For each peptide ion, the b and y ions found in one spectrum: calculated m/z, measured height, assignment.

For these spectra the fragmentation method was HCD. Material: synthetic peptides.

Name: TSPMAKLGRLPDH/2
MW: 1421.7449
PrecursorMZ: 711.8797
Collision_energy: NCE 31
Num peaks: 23
156.077 41 y1
189.087 5 b2
368.156 16 y3
417.180 5 b4
468.275 3 y8^2
481.241 3 y4
488.217 8 b5
503.793 8 y9^2
569.313 4 y10^2
617.840 100 y11^2
634.345 22 b12^2
637.342 4 y5
661.356 9 y12^2
694.363 31 y6
729.396 8 b7
807.447 24 y7
935.542 24 y8
942.519 4 b9
1006.579 17 y9
1055.603 8 b10
1137.620 6 y10
1234.672 6 y11
1267.683 11 b12

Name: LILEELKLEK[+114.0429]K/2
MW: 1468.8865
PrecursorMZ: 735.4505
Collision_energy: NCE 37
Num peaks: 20
147.113 13 y1
227.175 100 b2
340.259 17 b3
389.251 59 y2
436.782 3 y6^2
469.302 9 b4
501.303 5 y7^2
518.293 26 y3
565.824 11 y8^2
598.345 11 b5
622.366 34 y9^2
631.377 55 y4
678.909 10 y10^2
759.472 54 y5
872.556 38 y6
952.608 5 b8
1001.599 40 y7
1081.650 4 b9
1130.642 42 y8
1243.726 59 y9

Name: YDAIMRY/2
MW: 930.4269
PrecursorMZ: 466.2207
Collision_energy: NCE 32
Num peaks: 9
182.081 6 y1
279.098 42 b2
338.182 7 y2
350.135 11 b3
469.223 36 y3
582.307 27 y4
653.344 100 y5
750.360 4 b6
768.371 72 y6

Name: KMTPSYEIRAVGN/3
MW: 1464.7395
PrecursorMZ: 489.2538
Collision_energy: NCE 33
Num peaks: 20
133.061 100 y1
190.082 35 y2
260.143 14 b2
289.151 3 y3
360.188 1 y4
361.190 27 b3
458.243 4 b4
516.289 23 y5
545.275 31 b5
553.285 3 y10^2
553.787 9 b9^2
589.305 14 b10^2
629.373 34 y6
638.840 8 b11^2
667.350 9 b12^2
708.339 11 b6
758.416 24 y7
837.381 5 b7
921.479 5 y8
1008.511 1 y9

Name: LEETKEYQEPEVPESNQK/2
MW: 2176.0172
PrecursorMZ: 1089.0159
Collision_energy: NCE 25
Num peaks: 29
243.134 2 b2
275.171 3 y2
372.177 2 b3
389.214 4 y3
473.224 3 b4
476.246 11 y4
601.319 7 b5
605.289 1 y5
702.342 100 y6
730.362 17 b6
801.410 10 y7
852.907 7 y14^2
893.425 13 b7
903.431 19 y15^2
967.953 16 y16^2
1015.963 5 b17^2
1021.484 15 b8
1027.505 70 y9
1032.474 3 y17^2
1150.526 52 b9
1156.548 21 y10
1284.607 10 y11
1376.622 7 b11
1447.670 16 y12
1475.690 53 b12
1576.713 11 y13
1701.785 5 b14
1704.807 1 y14
1902.860 1 b16

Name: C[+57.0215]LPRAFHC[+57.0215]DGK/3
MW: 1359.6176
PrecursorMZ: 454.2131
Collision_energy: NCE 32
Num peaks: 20
147.113 11 y1
204.134 35 y2
264.142 2 b4^2
274.122 7 b2
308.629 3 y5^2
319.161 8 y3
441.724 5 b7^2
479.192 17 y4
495.732 2 y8^2
521.739 2 b8^2
527.276 2 b4
544.259 100 y9^2
579.253 7 b9^2
598.313 3 b5
600.801 11 y10^2
607.763 2 b10^2
616.251 7 y5
745.381 9 b6
834.356 3 y7
882.440 3 b7

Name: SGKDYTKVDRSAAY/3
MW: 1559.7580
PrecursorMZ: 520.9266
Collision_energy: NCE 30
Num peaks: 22
145.061 11 b2
182.081 46 y1
253.118 17 y2
273.156 10 b3
388.183 30 b4
390.698 11 b7^2
440.232 20 b8^2
455.243 18 y8^2
505.767 13 y9^2
551.246 14 b5
567.289 13 y5
587.299 32 y10^2
644.812 55 y11^2
652.294 34 b6
654.831 51 b12^2
682.315 56 y6
690.349 41 b13^2
708.859 29 y12^2
737.370 31 y13^2
780.389 14 b7
781.384 100 y7
909.479 10 y8

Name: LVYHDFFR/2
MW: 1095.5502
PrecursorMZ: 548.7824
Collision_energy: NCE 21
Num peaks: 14
175.119 2 y1
213.160 22 b2
361.174 10 y5^2
376.223 4 b3
442.706 100 y6^2
469.256 6 y3
492.240 17 y7^2
513.282 5 b4
584.283 13 y4
628.309 4 b5
721.342 21 y5
884.405 38 y6
922.446 2 b7
983.473 1 y7

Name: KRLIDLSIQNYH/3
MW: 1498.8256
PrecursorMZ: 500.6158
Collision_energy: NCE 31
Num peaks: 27
156.077 100 y1
256.189 3 b4^2
281.124 7 y4^2
285.203 3 b2
313.703 39 b5^2
319.140 29 y2
337.666 19 y5^2
370.245 23 b6^2
381.182 2 y6^2
398.287 4 b3
413.761 28 b7^2
433.183 40 y3
437.725 2 y7^2
470.303 8 b8^2
511.371 17 b4
534.332 6 b9^2
561.242 67 y4
591.354 6 b10^2
626.398 64 b5
672.885 4 b11^2
674.326 48 y5
739.482 27 b6
761.358 47 y6
826.515 49 b7
874.442 6 y7
939.599 8 b8
989.469 2 y8

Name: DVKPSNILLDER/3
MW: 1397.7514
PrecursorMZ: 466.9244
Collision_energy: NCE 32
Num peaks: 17
175.119 22 y1
215.103 5 b2
266.640 1 y4^2
304.162 100 y2
321.166 3 b6^2
343.198 1 b3
419.188 32 y3
527.282 3 b5
528.788 2 y9^2
532.273 72 y4
592.835 7 y10^2
641.325 36 b6
645.357 53 y5
754.409 19 b7
758.441 4 y6
959.516 3 y8
1056.568 1 y9